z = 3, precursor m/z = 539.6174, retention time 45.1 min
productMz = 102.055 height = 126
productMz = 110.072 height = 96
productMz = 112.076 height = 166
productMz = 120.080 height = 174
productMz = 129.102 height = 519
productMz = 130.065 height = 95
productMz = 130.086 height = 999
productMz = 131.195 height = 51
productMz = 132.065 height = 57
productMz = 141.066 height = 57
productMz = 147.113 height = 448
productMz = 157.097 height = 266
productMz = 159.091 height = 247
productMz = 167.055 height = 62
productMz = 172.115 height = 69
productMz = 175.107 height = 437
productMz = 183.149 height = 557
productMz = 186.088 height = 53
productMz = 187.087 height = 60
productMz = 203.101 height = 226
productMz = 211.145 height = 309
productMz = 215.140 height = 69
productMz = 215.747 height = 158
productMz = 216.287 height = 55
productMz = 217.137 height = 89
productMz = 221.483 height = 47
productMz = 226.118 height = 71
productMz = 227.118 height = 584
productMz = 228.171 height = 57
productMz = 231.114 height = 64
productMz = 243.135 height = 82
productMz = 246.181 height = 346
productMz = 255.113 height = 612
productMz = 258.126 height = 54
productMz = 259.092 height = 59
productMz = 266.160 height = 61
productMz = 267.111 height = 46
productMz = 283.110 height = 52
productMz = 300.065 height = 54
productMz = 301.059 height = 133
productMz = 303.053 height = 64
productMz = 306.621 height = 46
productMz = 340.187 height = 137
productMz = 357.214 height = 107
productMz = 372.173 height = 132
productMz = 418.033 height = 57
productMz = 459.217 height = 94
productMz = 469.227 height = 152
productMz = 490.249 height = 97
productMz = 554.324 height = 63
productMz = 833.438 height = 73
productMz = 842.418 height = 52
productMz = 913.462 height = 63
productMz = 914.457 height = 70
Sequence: TTPLEEIESNKEVK
Estimated confidence: 85%
Could also be: n/a
Molecular formula: C69H117N17O27
Calculated mass: 1615.8305 Da
Precursor error: -0.1 ppm
Share of listed intensity explained: 43%
Bonds covered: 5 of 13
Residues the ladder does not order: P3-I7, S9-E12
Peak annotations: 147.113: y1 +K; 246.181: y2 +V; 833.438: y7; 203.101: b2 +TT; 913.462: b8; 129.102: y1-18; 130.086: y1-17; 228.171: y2-18; 357.214: y3-18; 175.107: a2; 340.187: int(PLE); 459.217: int(ESNK); 469.227: int(PLEE); 102.055: immonium E; 914.457: b8 M+1

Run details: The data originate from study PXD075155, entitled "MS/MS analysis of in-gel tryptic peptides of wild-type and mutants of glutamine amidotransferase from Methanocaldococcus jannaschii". The biological source of the sample is Methanocaldococcus jannaschii. Purified protein run on 12% SDS-PAGE, band cut out, reduced with DTT, in-gel trypsin digestion, C18 desalting; nanoLC (PepMap C18, 25 cm) Q Exactive HF, positive mode, data-dependent top-15 HCD MS/MS. Conditions of this sample: material: purified recombinant glutamine amidotransferase, in-gel tryptic peptides; genotype: D110N substitution. The protease here was trypsin. Which instrument? Q Exactive HF.